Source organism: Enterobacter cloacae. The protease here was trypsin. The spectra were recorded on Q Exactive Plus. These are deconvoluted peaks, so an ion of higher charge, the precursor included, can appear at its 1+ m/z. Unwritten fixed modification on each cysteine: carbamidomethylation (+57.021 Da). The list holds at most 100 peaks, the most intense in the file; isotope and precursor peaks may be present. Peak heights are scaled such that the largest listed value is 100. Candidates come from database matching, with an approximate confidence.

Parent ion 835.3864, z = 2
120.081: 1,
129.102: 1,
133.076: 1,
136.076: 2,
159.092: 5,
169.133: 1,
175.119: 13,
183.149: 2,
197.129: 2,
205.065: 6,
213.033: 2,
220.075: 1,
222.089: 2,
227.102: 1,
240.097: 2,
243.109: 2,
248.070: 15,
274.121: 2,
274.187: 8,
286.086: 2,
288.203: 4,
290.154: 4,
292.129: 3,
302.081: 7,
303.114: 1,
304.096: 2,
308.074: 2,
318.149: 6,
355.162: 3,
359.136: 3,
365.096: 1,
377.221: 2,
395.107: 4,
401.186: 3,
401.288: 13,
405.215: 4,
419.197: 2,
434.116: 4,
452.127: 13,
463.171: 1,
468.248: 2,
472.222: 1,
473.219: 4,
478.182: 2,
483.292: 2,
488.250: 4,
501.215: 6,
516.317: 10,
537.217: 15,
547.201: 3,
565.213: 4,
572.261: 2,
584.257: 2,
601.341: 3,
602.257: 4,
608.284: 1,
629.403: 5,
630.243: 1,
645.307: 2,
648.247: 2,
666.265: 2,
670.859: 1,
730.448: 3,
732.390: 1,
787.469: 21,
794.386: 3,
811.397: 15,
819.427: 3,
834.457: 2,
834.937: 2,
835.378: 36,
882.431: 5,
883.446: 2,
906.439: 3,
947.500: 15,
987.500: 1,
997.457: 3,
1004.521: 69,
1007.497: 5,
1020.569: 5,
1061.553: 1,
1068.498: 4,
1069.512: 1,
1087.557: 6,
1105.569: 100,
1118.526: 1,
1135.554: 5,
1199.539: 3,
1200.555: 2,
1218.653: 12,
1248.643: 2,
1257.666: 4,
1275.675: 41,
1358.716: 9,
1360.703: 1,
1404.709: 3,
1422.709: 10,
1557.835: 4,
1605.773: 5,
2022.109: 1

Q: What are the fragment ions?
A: 175.119: y1, 205.065: internal M(ox)G, 220.075: a2, 248.070: b2, 288.203: y2, 308.074: internal CM(ox), 318.149: internal M(ox)GL, 365.096: internal CM(ox)G, 395.107: b3, 401.288: y3, 419.197: internal M(ox)GLT, 434.116: b4-H2O, 452.127: b4, 478.182: internal CM(ox)GL, 501.215: b5-CH4SO, 516.317: y4, 537.217: a5, 547.201: b5-H2O, 565.213: b5, 602.257: b6-CH4SO, 629.403: y5, 648.247: b6-H2O, 666.265: b6, 730.448: y6, 787.469: y7, 947.500: y8, 987.500: y9-NH3, 1004.521: y9, 1087.557: y10-H2O, 1105.569: y10, 1218.653: y11, 1257.666: y12-H2O, 1275.675: y12, 1358.716: y13-CH4SO, 1404.709: y13-H2O, 1422.709: y13

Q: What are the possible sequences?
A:
#1 SCM(ox)GLTGCGTIDLLR, probability 99%